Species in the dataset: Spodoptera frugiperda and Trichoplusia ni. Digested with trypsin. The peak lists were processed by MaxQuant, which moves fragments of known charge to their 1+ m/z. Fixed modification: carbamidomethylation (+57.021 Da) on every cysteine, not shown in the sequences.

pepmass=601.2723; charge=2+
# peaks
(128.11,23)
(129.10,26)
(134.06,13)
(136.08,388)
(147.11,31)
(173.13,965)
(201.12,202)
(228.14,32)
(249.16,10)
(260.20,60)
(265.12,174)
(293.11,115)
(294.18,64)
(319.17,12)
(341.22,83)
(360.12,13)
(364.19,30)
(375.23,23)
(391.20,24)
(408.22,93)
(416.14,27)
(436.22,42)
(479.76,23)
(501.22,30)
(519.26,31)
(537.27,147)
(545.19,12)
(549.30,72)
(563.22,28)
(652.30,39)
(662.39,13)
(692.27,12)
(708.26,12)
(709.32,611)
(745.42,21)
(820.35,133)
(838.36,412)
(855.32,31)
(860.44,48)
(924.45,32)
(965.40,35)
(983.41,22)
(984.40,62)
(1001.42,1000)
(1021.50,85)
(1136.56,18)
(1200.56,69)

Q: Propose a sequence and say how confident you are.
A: SIYEGDENFK 0.99

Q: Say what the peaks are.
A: y8+ at 1001.42; a2+ at 173.13; y6+ at 709.32; y7+ at 838.36; Imm-Y at 136.08; b2+ at 201.12; internal YE-CO at 265.12; y4+ at 537.27; y7-H2O+ at 820.35; internal YE at 293.11; y3+ at 408.22; y2+ at 294.18; y8-NH3+ at 984.40; y5+ at 652.30; y1+ at 147.11; y4-H2O+ at 519.26; b3+ at 364.19; y8++ at 501.22; internal GDEN at 416.14; y1-H2O+ at 129.10; y3-NH3+ at 391.20; y8-H2O+ at 983.41

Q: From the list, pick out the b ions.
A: b2 and b3.

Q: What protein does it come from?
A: RWD domain-containing protein 4 (LOC118267143, A0A2H1VUK2, Spodoptera frugiperda), residues 17 to 26; number of other genes with the same peptide: 1.